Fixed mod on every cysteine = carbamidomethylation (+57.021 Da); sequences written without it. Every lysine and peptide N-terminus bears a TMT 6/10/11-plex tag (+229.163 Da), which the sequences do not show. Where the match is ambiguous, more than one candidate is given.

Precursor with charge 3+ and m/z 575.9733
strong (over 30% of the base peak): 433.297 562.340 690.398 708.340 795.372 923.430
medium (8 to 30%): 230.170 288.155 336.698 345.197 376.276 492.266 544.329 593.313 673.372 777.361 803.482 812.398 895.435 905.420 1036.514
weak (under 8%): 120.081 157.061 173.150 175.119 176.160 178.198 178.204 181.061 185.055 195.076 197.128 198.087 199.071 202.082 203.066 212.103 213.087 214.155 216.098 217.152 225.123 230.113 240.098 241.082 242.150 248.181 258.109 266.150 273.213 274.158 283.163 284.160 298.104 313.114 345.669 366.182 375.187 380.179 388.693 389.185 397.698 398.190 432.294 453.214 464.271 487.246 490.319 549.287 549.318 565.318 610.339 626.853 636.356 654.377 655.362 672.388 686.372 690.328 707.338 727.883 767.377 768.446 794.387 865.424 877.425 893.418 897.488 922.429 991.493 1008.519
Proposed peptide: DFTDSQLQEGK
Estimated confidence: confident, 99%
Competing matches: none
PTMs: only the fixed ones
Formula: C69[13C]8H122N16[15N]2O26
Error: -0.3 ppm
Share of listed intensity explained: 82%
Stretches of unproven order: none
Peak identities:
ion	m/z
y1	376.276
y2	433.297
y2²⁺	217.152
y3	562.340
y4	690.398
y5	803.482
b1	345.197
b2	492.266
b3	593.313
b4	708.340
b5	795.372
b6	923.430
b7	1036.514
y3-H2O	544.329
y4-H2O	672.388
y4-NH3	673.372
y4-H2O²⁺	336.698
b4-H2O	690.328
b5-H2O	777.361
b6-H2O	905.420
a2	464.271
a3	565.318
a5	767.377
a6	895.435
a7	1008.519
internal-DS-H2O	185.055
internal-SQ-H2O	198.087
internal-DS	203.066
internal-QL-CO	214.155
internal-SQ	216.098
internal-QE-CO	230.113
internal-QE-H2O	240.098
internal-QL	242.150
internal-QE	258.109
immonium F	120.081
whole tag	230.170

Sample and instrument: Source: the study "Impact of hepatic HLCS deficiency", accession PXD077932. The sample was taken from Mus musculus. The sample: run type: fraction series; material: liver; genotype: Hlcs floxed; time: 24 h fasted; tmt mix: eGFP-injected control and iCre-injected Hlcs liver knockout; fraction: 16. Digestion: trypsin. Spectra from Orbitrap Fusion Lumos, fragmentation method HCD.